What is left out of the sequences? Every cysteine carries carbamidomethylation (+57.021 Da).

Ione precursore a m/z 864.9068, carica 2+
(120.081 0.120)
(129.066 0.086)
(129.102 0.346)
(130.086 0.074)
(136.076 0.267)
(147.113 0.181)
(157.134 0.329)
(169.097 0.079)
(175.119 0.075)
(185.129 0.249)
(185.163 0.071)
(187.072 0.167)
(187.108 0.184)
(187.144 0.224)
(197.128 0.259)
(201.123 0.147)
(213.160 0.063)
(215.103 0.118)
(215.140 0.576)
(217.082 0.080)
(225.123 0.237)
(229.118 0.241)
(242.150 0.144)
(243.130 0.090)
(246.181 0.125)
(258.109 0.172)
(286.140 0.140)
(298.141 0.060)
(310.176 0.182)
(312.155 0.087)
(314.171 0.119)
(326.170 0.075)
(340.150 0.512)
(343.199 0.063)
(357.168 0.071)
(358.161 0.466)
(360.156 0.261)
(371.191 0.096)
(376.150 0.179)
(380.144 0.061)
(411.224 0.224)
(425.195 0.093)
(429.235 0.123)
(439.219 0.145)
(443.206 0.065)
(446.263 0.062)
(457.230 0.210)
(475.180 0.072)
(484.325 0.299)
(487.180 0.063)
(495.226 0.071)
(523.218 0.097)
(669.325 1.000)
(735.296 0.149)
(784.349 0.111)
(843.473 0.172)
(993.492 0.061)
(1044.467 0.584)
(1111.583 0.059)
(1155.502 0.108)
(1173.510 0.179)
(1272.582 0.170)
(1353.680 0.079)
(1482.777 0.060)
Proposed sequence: EIDVVEPYDPFDYK (very strong)
Mods: none; Error: +3.5 ppm; Intensity explained: 64%; Bond coverage: 8 of 13; Observed mass: 1727.799 Da
Peak identities: 120.08 [immonium F], 129.10 [y1-H2O], 130.09 [y1-NH3], 136.08 [immonium Y], 147.11 [y1], 187.11 [internal DV-CO], 201.12 [internal ID-CO], 215.10 [internal DV], 215.14 [a2], 225.12 [b2-H2O], 229.12 [internal ID], 310.18 [y2], 314.17 [internal DVV], 326.17 [internal VEP], 340.15 [b3-H2O], 358.16 [b3], 360.16 [internal DPF], 376.15 [internal PYD], 429.24 [a4], 439.22 [b4-H2O], 457.23 [b4], 475.18 [internal DPFD], 523.22 [internal YDPF], 669.33 [y5], 735.30 [internal PYDPFD], 784.35 [y6], 1044.47 [y8], 1155.50 [y9-H2O], 1173.51 [y9], 1272.58 [y10]

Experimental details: Conditions of this sample: organism: Metallosphaera javensis; material: whole cells; treatment: none (host monoculture). Proteins were proteolysed with trypsin. Mass spectrometer Orbitrap Exploris 480, fragmentation HCD.